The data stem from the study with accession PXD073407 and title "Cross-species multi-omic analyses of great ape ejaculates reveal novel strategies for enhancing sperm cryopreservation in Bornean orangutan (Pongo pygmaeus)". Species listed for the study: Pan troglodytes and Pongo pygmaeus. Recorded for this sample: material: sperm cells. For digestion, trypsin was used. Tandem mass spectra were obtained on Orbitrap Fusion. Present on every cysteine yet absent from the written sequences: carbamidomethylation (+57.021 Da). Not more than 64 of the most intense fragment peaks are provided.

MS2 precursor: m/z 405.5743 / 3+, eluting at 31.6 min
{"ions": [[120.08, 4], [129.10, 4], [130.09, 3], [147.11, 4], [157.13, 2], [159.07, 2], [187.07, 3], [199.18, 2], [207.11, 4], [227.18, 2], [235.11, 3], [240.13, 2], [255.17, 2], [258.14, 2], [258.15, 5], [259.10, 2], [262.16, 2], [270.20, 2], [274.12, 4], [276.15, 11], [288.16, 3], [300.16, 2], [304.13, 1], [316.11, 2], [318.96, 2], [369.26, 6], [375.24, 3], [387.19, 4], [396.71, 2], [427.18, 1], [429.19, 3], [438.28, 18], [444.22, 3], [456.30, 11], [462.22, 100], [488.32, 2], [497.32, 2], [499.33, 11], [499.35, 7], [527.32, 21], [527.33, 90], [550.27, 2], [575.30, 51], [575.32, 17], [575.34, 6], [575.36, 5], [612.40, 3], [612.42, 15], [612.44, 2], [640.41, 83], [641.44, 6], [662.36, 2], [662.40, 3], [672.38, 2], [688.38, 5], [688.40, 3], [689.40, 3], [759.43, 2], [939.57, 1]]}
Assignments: 129.10 [y1-H2O] | 130.09 [y1-NH3] | 147.11 [y1] | 199.18 [int(LI-CO)] | 227.18 [int(LI)] | 255.17 [b5-H2O++] | 259.10 [int(EE)] | 270.20 [b2] | 276.15 [y2] | 288.16 [y5++] | 300.16 [int(IGE)] | 316.11 [int(GEE)] | 369.26 [b3] | 387.19 [y3-H2O] | 438.28 [b4-H2O] | 444.22 [y4-H2O] | 456.30 [b4] | 462.22 [y4] | 527.33 [b5] | 575.30 [y5] | 612.42 [a6] | 640.41 [b6] | 688.38 [y6] | 759.43 [y7] | 939.57 [b9]
Potential peptides:
#1 RLVSALIGEEK (prob. 0.99)
Elemental formula: C53H95N15O17; Matched intensity: 75%; Bond coverage: 8 of 10; Measured neutral mass: 1213.701 Da